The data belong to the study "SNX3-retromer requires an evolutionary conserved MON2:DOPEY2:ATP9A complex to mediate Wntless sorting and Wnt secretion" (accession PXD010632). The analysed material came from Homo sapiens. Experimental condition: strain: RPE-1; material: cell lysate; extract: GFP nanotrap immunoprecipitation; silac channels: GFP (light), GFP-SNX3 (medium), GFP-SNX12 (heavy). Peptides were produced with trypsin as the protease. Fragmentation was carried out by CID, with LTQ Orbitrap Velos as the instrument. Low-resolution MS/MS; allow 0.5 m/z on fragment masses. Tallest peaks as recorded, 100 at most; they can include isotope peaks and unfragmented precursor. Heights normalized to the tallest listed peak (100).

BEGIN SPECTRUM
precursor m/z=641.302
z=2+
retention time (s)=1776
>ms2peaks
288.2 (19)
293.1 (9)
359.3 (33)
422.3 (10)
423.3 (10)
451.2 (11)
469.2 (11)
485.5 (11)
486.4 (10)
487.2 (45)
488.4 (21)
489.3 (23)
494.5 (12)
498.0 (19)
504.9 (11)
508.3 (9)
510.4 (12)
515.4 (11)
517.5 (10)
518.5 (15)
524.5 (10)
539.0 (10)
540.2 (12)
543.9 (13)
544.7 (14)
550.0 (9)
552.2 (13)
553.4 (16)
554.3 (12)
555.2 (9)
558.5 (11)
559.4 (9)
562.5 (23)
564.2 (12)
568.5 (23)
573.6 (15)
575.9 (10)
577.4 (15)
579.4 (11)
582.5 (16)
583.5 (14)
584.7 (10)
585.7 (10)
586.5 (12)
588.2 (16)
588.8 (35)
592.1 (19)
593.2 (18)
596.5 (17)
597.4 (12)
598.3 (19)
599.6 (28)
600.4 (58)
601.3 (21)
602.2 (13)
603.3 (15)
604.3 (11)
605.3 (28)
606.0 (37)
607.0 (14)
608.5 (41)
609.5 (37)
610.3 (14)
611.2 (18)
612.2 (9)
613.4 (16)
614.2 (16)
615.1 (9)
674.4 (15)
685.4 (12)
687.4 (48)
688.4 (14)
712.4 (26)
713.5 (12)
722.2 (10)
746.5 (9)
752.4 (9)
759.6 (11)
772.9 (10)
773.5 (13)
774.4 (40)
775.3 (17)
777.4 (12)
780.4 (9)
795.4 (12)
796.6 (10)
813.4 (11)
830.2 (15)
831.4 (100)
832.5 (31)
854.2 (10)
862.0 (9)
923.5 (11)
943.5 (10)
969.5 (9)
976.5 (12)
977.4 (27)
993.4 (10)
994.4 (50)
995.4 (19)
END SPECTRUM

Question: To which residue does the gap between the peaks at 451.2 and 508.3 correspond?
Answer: Gap of 57.1 observed, consistent with residue mass 57.0 for glycine (G).

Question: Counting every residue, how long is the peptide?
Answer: The peptide has 12 residues.

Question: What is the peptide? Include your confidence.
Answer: SAEYGSSLQSSR[Label:13C(6)15N(4)]
Estimated probability: 99%

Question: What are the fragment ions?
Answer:
* 831.4 = y8
* 600.4 = y5
* 994.4 = y9
* 687.4 = y6
* 487.2 = y4
* 774.4 = y7
* 359.3 = y3
* 832.5 = y8 M+1
* 601.3 = y5 M+1
* 995.4 = y9 M+1
* 775.3 = y7 M+1
* 688.4 = y6 M+1
* 795.4 = b8
* 451.2 = b4
* 993.4 = b10-NH3
* 508.3 = b5

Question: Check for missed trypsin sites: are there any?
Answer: No, none.